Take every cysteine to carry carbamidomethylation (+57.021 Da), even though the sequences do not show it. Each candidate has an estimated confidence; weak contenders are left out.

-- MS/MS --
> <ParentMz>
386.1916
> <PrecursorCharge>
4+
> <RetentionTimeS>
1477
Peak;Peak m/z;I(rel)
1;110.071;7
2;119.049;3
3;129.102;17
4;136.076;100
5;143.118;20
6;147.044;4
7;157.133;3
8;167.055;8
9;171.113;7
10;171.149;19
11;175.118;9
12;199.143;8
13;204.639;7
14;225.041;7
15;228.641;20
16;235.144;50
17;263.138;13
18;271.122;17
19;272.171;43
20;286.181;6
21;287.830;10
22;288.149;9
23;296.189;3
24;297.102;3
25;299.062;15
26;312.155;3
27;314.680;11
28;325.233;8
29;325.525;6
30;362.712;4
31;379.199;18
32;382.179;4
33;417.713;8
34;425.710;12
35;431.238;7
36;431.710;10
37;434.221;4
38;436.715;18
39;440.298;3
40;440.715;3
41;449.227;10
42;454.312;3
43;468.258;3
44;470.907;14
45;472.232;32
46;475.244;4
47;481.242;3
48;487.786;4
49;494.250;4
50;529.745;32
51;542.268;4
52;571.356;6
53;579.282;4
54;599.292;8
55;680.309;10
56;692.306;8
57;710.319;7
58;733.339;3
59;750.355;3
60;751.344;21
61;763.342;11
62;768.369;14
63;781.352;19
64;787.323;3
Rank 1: MRPVDADEAREPR
Assignment confidence: 0.99
Calculated monoisotopic mass: 1540.7416 Da
Precursor error: -2.8 ppm
Backbone bonds with an ion: 10 of 12
Protein's organism: Homo sapiens
Ions assigned:
175.118  y1
272.171  y2
314.680  y5(2+)
379.199  y6(2+)
436.715  y7(2+)
472.232  y8(2+)
529.745  y9(2+)
579.282  y10(2+)
470.907  y12(3+)
288.149  b2
599.292  b5
271.122  b2-NH3
312.155  internal PVD
468.258  internal RPVD

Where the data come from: Species of origin: Homo sapiens. Protease for the digest: trypsin. These are HCD spectra.